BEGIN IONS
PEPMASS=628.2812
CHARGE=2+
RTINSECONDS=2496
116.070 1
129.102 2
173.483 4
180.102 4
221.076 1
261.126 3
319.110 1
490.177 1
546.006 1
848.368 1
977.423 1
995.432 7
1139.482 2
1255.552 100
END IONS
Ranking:
1. LM(ox)FKTEGPDSD, probability 90%
Elemental formula: C53H82N12O21S
Bond coverage: 4 of 10
Protein match: Cellular tumor antigen p53 (TP53, P04637)
Residues: 383-393
Taxon: Homo sapiens
Measured neutral mass: 1254.548 Da
Stretches of unproven order: L1-M2, K4-E6, G7-D9, S10-D11
Peak annotations:
221.076,y2 +SD
490.177,y5 +GPD
848.368,y8 +KTE
995.432,y9 +F
261.126,b2 +LM(ox)
977.423,y9-H2O
1255.552,precursor

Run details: organism=Homo sapiens. Recorded for this sample: run type: fraction series; strain: SK-N-MC expressing HLA-A*02:01; material: cells; health: Ewing sarcoma; treatment: untreated; extract: HLA class I peptides (bb7.2 immunoprecipitation); fraction: 6. Peptides analyzed as is, no protease digest. Instrument used: Orbitrap Fusion.